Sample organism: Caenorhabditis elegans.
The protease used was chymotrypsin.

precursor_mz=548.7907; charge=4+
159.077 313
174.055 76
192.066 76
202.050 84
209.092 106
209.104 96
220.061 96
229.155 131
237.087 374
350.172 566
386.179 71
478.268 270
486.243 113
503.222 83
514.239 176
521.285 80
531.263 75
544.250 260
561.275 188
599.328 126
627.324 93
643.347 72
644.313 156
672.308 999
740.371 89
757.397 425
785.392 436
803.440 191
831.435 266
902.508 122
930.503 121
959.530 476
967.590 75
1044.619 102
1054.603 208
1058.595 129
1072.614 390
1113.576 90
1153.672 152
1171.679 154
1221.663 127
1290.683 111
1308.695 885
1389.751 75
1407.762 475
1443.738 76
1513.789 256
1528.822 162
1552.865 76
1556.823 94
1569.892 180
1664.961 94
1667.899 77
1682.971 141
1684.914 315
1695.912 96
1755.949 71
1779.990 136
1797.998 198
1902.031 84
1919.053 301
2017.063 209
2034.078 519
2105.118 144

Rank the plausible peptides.
SADNRQIVSGSRDKSIKLW[+31.9898] [very likely]

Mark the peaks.
159.077	b2
237.087	y1
350.172	y2
386.179	int. DNR
478.268	y3
514.239	int. DNRQ
544.250	b5
627.324	b12-H2O++
644.313	a6
672.308	b6
757.397	a7
785.392	b7
1221.663	y10
1290.683	y11-H2O
1308.695	y11
1389.751	y12-H2O
1407.762	y12
1902.031	y16-NH3
1919.053	y16
2017.063	y17-NH3
2034.078	y17
2105.118	y18